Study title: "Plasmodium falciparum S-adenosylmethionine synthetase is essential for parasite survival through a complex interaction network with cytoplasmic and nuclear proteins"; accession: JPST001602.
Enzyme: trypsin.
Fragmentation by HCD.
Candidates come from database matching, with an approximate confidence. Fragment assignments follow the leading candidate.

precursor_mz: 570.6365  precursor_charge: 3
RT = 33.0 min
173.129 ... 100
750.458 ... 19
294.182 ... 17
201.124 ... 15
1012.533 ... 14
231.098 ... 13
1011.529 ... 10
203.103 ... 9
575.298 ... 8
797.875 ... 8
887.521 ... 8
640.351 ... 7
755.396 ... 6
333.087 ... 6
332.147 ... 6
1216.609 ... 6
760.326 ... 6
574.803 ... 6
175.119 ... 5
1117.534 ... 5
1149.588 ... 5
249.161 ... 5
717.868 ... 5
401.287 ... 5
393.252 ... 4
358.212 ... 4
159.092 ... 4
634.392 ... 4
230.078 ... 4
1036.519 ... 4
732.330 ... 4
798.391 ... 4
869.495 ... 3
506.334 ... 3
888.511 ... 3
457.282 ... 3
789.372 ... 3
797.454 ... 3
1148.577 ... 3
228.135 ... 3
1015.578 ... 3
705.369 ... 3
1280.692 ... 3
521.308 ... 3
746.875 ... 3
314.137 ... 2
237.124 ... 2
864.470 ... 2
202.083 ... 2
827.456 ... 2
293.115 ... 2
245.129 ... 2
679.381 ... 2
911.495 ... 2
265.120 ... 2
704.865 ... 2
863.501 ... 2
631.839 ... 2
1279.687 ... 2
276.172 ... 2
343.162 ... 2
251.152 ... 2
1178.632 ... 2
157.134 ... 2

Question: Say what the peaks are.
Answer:
- 173.129: a_2
- 201.124: b_2
- 203.103: internal-TE-CO
- 231.098: internal-TE
- 237.124: internal-TY-CO
- 245.129: internal-PF
- 265.120: internal-TY
- 276.172: y_2-H2O
- 294.182: y_2
- 314.137: internal-TET-H2O
- 332.147: internal-TET
- 358.212: internal-PFL
- 393.252: y_3
- 457.282: internal-PFLV
- 506.334: y_4
- 631.839: y_10-NH3++
- 640.351: y_10++
- 704.865: y_11++
- 705.369: y_11++ isotope
- 746.875: y_12-NH3++
- 750.458: y_6
- 755.396: y_12++
- 887.521: y_7
- 1015.578: y_8
- 1178.632: y_9
- 1279.687: y_10
- 1280.692: y_10 isotope

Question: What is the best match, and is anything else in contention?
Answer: SITETYQHPFLVFK
P(correct): 0.99

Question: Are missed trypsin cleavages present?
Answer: No.

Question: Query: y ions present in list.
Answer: y2, y3, y4, y6, y7, y8, y9, y10, y11 and y12.

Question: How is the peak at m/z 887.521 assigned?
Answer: The peak at m/z 887.521 is assigned to y_7, which represents the last 7 residues (HPFLVFK), charge 1+.

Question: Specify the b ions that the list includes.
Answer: b2.